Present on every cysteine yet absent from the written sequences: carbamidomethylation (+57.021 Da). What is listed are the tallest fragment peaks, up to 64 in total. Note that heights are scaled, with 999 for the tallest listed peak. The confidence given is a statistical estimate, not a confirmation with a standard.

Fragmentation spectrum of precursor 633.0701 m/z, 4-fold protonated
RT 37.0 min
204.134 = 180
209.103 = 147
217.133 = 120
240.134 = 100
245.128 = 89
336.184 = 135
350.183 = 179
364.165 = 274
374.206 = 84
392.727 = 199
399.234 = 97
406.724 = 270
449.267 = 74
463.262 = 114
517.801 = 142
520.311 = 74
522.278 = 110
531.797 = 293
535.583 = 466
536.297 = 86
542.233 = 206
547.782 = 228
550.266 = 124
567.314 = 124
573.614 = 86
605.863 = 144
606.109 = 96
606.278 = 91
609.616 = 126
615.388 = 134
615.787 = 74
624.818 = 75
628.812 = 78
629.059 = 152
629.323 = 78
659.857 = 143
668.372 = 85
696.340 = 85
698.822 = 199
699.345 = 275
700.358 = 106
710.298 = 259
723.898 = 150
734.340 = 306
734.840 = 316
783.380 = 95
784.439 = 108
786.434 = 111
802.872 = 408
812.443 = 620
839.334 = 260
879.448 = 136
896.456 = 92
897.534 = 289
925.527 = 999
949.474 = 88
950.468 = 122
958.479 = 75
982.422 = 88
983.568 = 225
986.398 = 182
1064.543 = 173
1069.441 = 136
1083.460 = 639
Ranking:
  LERHYLIHAGQKPFECSVCGK 99%
Modified residues: only the fixed ones; Chemical formula: C111H173N33O31S2; Bond coverage: 15 of 20; Protein: Zinc finger protein 770 (ZNF770, Q6IQ21); Location: 640-660; Taxon: Homo sapiens; Order not shown by the fragments: L1-R3, G10-Q11, S17-V18, G20-K21
Fragment ions: 925.527 b7, 1083.460 y9, 812.443 b6, 535.583 y14+++, 802.872 y14++, 734.840 y13++ iso1, 734.340 y13++, 531.797 b8++, 897.534 a7, 364.165 y3, 406.724 b6++, 839.334 y7, 710.298 y6, 542.233 y9++, 698.822 y12++, 986.398 y8, 204.134 y2, 350.183 b5++, 629.059 p-NH3++++ iso1, 723.898 b12++, 209.103 int HA, 659.857 b11++, 567.314 b9++, 550.266 y5, 217.133 int PF-CO, 463.262 b7++, 399.234 b3, 606.278 y10++, 245.128 int PF, 536.297 b4, 628.812 p-NH3++++

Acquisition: The sample was sourced from Homo sapiens. Sample conditions: strain: U2OS; treatment: hydroxyurea; time: 24 h; extract: His10-SUMO-2 conjugate purification (denaturing). The proteins underwent trypsin digestion. Acquired with HCD fragmentation.